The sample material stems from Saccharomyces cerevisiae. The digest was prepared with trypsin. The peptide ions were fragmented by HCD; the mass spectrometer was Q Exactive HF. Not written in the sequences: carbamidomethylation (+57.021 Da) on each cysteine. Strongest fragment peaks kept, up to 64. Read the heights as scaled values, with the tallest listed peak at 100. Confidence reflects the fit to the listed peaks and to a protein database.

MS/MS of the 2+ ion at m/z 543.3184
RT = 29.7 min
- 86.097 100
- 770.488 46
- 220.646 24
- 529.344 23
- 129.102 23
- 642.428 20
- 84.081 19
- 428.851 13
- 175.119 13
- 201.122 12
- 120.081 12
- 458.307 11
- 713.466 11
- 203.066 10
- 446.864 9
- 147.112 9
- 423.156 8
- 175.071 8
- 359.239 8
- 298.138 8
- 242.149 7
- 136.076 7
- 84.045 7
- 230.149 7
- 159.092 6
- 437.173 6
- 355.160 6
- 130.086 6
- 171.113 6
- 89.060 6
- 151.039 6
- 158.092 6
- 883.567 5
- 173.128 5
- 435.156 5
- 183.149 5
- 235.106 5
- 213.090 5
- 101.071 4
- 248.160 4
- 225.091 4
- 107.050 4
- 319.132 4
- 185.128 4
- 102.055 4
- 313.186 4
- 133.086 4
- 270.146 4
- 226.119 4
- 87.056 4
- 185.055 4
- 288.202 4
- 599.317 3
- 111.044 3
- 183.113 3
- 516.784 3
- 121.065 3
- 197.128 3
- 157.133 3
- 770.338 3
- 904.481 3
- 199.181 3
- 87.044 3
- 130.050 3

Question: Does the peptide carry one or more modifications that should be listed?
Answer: No modification to report.

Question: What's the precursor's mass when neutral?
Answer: Result 1084.622 Da; calc: (m/z − 1.00728) × 2.

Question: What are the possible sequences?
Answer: DSLGALAVAIR, probability 0.99

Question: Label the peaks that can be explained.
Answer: 86.10 -> immonium L/I | 157.13 -> internal AL-CO | 158.09 -> y1-NH3 | 171.11 -> internal LG | 173.13 -> internal SL-CO | 175.07 -> a2 | 175.12 -> y1 | 183.11 -> internal SL-H2O | 185.06 -> b2-H2O | 185.13 -> internal AL | 201.12 -> internal SL | 203.07 -> b2 | 242.15 -> internal LGA | 288.20 -> y2 | 298.14 -> b3-H2O | 313.19 -> internal GALA | 355.16 -> b4-H2O | 359.24 -> y3 | 458.31 -> y4 | 529.34 -> y5 | 642.43 -> y6 | 713.47 -> y7 | 770.49 -> y8 | 883.57 -> y9

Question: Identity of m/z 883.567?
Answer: m/z 883.567 = y9; the last 9 residues (LGALAVAIR), charge 1+.

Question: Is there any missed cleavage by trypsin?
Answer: Zero.

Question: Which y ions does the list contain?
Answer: y1, y2, y3, y4, y5, y6, y7, y8 and y9.